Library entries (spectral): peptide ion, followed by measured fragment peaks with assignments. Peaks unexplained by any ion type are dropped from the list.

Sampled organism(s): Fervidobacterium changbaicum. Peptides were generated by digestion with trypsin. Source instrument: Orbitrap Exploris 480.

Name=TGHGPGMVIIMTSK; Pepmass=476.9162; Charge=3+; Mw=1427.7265
m/z  I(rel)  Annotation
129.102  70  y1-H2O+
130.086  34  y1-NH3+
147.113  63  y1+
234.145  56  y2+
296.137  20  b3+
335.193  58  y3+
353.157  13  b4+
448.221  16  y4-H2O+
466.232  84  y4+
507.234  18  b6+
579.318  78  y5+
620.260  27  b7-H2O+
638.270  100  b7+
692.402  69  y6+
737.334  61  b8+
END
Probability correct: 99%

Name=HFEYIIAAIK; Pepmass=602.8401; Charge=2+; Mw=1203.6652
m/z  I(rel)  Annotation
120.080  73  imm F
129.102  97  y1-H2O+
130.085  44  y1-NH3+
136.075  100  imm Y
147.112  91  y1+
242.185  11  y2-H2O+
257.139  52  a2+
260.197  45  y2+
285.133  62  b2+
396.169  19  b3-H2O+
402.269  16  y4+
549.240  14  a4+
577.239  25  b4+
662.327  15  a5+
690.318  59  b5+
803.408  38  b6+
874.447  41  b7+
920.550  16  y8+
945.479  22  b8+
1067.606  27  y9+
END
Probability correct: 99%